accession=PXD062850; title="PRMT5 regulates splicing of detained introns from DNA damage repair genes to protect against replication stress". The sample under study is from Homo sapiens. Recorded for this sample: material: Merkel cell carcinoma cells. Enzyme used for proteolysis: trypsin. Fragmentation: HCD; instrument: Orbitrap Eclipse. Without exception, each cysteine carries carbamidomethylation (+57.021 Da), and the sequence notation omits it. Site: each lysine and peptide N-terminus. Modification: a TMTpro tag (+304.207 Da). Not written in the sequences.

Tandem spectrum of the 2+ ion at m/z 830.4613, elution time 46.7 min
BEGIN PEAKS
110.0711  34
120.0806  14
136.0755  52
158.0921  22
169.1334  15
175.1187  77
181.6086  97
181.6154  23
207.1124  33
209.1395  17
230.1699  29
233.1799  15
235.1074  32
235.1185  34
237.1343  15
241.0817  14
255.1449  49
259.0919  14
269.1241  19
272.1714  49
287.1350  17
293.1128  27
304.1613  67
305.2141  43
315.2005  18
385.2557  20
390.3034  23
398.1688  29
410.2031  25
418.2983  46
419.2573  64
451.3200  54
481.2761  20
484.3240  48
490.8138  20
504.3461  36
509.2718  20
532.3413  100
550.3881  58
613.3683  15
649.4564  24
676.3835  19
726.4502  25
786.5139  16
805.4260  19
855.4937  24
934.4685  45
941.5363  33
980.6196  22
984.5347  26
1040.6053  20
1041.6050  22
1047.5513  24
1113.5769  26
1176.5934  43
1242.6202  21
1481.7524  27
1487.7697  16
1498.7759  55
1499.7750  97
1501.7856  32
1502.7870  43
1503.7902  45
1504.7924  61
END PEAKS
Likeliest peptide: LEEEELEVLPR
Conf.: 99%
Explained intensity: 30%
Backbone bonds with an ion: 10 of 10
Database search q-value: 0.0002
From protein: E3 ubiquitin-protein ligase TRIM11 (TRIM11, Q96F44)
Neutral mass: 1658.908 Da
Order taken from the database: none
Fragment ions:
175.1187  y1
272.1714  y2
385.2557  y3
484.3240  y4
613.3683  y5
726.4502  y6
855.4937  y7
984.5347  y8
1113.5769  y9
1242.6202  y10
418.2983  b1
676.3835  b3
805.4260  b4
934.4685  b5
1047.5513  b6
1176.5934  b7
158.0921  y1-NH3
255.1449  y2-NH3
390.3034  a1
305.2141  cleaved tag